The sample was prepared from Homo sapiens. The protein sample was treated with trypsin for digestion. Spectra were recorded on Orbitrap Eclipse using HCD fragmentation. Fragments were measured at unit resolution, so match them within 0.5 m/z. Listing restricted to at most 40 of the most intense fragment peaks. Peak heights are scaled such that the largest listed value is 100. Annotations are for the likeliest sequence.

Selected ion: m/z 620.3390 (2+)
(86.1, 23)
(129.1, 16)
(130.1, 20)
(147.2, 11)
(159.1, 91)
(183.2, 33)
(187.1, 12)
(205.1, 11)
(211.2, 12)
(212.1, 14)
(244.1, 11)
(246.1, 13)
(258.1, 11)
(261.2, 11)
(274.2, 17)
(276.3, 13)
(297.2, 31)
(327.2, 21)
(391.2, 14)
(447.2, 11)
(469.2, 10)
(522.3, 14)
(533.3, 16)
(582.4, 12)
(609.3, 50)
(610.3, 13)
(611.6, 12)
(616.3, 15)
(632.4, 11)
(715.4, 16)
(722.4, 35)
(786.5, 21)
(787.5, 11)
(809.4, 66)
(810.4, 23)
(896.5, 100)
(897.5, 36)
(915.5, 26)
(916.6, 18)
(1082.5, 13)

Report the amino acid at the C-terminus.
The residue is lysine (K).

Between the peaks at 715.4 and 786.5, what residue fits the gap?
Spacing 71.1 -> alanine (A), residue mass 71.0.

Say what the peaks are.
y1 at 147.2, y2 at 261.2, y6 at 616.3, y7 at 715.4, y8 at 786.5, y9 at 915.5, b3 at 212.1, y1-18 at 129.1, y1-17 at 130.1, y2-17 at 244.1, a4 at 297.2, parent-18(2+) at 611.6, imm L/I at 86.1, y8 iso1 at 787.5, y9 iso1 at 916.6

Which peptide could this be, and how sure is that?
* GPGLEAVGNIANK [0.99]

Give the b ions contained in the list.
b3.

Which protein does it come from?
Filamin-B (FLNB, O75369), residues 361 to 373.

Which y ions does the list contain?
y1, y2, y6, y7, y8 and y9.